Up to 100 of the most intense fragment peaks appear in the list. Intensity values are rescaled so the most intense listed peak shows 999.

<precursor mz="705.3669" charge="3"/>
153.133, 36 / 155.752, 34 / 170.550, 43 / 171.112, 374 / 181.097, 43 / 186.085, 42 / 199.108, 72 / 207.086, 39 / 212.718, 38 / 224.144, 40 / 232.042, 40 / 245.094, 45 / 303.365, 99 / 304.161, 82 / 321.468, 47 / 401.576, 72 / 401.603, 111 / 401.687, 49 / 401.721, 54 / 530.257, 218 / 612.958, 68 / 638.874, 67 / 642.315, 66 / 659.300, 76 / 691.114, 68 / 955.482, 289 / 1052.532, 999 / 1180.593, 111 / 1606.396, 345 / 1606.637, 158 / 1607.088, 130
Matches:
1. TPPPNLSVQQPPAKEPEER (90%)
PTMs: none
Chemical formula: C92H148N26O31
Theoretical neutral mass: 2113.0804 Da
Error: -0.7 ppm
Backbone bonds with an ion: 7 of 18
Protein: Mitochondrial proton/calcium exchanger protein (A0A5K4F3M2)
Location: 101-119
Taxon: Schistosoma mansoni
Interpreted peaks: 304.16 (y2), 530.26 (y4), 659.30 (y5), 955.48 (y8), 1052.53 (y9), 1180.59 (y10), 199.11 (b2), 181.10 (b2-H2O), 171.11 (a2)

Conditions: Taxonomy: Schistosoma mansoni. Experimental condition: material: esophageal fragment of adult worm; time: adult, 45 days after mouse infection. The protease here was trypsin. Tandem mass spectra were obtained on Q Exactive HF.